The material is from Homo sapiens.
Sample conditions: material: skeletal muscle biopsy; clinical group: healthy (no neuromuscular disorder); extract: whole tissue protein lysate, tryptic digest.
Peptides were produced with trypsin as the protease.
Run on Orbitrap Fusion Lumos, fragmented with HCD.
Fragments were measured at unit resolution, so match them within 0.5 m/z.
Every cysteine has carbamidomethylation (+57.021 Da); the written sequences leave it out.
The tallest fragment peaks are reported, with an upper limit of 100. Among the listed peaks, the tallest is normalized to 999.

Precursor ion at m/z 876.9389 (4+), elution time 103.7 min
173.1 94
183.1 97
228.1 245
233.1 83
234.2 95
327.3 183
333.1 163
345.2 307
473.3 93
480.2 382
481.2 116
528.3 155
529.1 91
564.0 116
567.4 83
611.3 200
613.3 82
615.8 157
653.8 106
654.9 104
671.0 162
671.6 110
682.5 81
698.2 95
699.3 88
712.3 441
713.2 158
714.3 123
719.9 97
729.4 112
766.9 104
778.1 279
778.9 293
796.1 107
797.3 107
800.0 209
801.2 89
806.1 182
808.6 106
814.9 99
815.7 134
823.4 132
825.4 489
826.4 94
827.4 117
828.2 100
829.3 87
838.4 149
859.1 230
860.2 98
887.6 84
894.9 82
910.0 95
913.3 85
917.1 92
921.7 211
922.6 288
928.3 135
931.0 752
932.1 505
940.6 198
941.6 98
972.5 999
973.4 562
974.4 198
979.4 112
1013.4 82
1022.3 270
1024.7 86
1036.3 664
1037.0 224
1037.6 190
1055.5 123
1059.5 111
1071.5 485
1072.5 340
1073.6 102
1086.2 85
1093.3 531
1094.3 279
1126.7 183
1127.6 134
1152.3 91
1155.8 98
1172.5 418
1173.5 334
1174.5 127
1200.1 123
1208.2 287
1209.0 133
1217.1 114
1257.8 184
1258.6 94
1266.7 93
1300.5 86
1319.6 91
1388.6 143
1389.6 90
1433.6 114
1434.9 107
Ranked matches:
#1 LNVKNEELDAMMKEASGPINFTVFLTMFGEK via the M+1 peak: good, 90%
Molecular formula: C156H247N37O48S3 | Calculated monoisotopic mass: 3502.7186 Da | Backbone bonds with an ion: 20 of 30 | Species: Homo sapiens | Precursor neutral mass: 3503.726 Da (M+1 peak) | Order not shown by the fragments: L1-N2, K4-E7, K13-E14, S16-G17, P18-I19, G29-K31
Ion assignments: 228.1 (b2); 327.3 (b3); 333.1 (y3); 480.2 (y4); 481.2 (y4 M+1); 528.3 (b9++); 564.0 (b10++); 611.3 (y5); 712.3 (y6); 713.2 (y6 M+1); 823.4 (b14++); 825.4 (y7); 826.4 (y7 M+1); 827.4 (b7); 859.1 (b15++); 894.9 (y16++); 931.0 (b17++); 940.6 (b8); 941.6 (b8 M+1); 972.5 (y8); 973.4 (y8 M+1); 979.4 (b18++ or y26+++); 1036.3 (b19++); 1055.5 (b9); 1071.5 (y9); 1072.5 (y9 M+1); 1093.3 (b20++); 1172.5 (y10); 1173.5 (y10 M+1); 1208.2 (b22-H2O++); 1217.1 (b22++); 1266.7 (b23++); 1319.6 (y11); 1388.6 (b12); 1389.6 (b12 M+1); 1433.6 (y12)